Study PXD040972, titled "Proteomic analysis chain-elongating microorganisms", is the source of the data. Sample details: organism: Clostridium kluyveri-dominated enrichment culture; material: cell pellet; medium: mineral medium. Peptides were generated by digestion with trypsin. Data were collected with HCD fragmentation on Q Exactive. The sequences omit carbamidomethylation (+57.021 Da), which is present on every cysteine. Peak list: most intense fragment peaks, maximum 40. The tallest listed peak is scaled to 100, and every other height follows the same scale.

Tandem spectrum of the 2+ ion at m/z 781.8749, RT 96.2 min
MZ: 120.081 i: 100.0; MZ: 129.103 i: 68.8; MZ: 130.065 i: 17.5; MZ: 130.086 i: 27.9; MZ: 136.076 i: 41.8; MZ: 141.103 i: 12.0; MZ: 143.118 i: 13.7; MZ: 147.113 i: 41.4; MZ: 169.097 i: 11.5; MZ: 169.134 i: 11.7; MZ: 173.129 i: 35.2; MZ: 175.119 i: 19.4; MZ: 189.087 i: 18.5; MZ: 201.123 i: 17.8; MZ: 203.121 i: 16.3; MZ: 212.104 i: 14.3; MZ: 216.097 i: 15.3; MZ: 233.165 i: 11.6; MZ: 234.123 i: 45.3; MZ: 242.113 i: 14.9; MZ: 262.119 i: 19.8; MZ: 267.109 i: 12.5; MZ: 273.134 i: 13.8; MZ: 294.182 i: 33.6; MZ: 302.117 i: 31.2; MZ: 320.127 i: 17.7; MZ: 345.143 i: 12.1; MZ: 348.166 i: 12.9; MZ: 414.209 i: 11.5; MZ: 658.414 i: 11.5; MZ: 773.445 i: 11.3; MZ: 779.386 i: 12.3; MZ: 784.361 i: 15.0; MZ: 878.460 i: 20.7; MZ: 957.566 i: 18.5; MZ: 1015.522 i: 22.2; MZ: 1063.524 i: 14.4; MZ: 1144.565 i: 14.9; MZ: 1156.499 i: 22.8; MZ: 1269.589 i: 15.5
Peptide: TSMVEHVENELFK (prob. 90%)
Modified residues: none | Cleavages seen: 9 of 12 | Precursor neutral mass: 1561.735 Da | Residues whose order the peaks leave open: T1-S2, E8-E10
Marked peaks:
120.081 immonium F
129.103 y1-H2O
130.086 y1-NH3
147.113 y1
189.087 b2
267.109 int(EH)
294.182 y2
302.117 b3-H2O
320.127 b3
779.386 y6
784.361 b7
878.460 y7
1015.522 y8
1144.565 y9
1156.499 b10
1269.589 b11